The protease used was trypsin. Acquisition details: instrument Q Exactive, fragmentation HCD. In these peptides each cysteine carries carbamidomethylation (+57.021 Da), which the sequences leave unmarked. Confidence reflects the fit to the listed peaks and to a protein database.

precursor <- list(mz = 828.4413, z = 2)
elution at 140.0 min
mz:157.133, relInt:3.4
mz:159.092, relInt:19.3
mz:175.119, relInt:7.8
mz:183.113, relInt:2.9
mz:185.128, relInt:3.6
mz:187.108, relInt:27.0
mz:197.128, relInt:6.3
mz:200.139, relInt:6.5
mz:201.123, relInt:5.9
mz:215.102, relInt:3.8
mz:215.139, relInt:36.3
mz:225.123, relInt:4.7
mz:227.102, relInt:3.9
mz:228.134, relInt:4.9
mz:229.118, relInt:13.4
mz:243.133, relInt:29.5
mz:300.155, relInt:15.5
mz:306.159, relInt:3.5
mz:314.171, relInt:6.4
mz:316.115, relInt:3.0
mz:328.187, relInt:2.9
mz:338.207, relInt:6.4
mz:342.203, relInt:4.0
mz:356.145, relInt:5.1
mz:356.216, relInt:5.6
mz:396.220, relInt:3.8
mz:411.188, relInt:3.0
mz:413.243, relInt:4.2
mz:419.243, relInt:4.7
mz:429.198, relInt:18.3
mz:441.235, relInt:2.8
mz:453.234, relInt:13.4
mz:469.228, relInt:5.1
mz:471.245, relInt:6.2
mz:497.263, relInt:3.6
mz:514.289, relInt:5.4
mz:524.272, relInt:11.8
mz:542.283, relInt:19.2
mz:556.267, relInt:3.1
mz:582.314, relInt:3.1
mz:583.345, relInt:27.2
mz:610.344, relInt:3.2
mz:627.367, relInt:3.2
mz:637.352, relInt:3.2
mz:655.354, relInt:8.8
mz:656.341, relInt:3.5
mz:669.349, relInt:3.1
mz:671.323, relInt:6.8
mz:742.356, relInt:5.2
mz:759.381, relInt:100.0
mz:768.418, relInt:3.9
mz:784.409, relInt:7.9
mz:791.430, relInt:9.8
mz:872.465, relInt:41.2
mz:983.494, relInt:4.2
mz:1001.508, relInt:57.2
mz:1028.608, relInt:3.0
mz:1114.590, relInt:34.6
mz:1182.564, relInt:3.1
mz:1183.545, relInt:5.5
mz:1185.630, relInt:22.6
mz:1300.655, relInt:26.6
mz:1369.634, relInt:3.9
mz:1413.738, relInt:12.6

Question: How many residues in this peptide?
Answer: It contains 14 residues.

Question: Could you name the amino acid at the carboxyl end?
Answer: Arginine, R.

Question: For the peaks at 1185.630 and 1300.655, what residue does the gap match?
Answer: The spacing comes out at 115.025. That corresponds to aspartate (D), residue mass 115.027.

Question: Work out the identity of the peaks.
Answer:
y1 175.119
y2 306.159
y3 419.243
y6 759.381
y7 872.465
y8 1001.508
y9 1114.590
y10 1185.630
y11 1300.655
y12 1413.738
b2 243.133
b3 356.216
b4 471.245
b5 542.283
b7 784.409
y6-NH3 742.356
y8-H2O 983.494
b2-H2O 225.123
b3-H2O 338.207
b4-H2O 453.234
b5-H2O 524.272
b6-H2O 637.352
a2 215.139
a5 514.289
internal-AL-CO 157.133
internal-AL 185.128
internal-LD-CO 201.123
internal-LD 229.118
internal-LDA 300.155
internal-ALE 314.171
internal-ILD 342.203
internal-DALE 429.198

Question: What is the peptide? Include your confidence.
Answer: EILDALEIPNEIMR
Est. probability: 0.99

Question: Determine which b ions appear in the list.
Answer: b2, b3, b4, b5 and b7.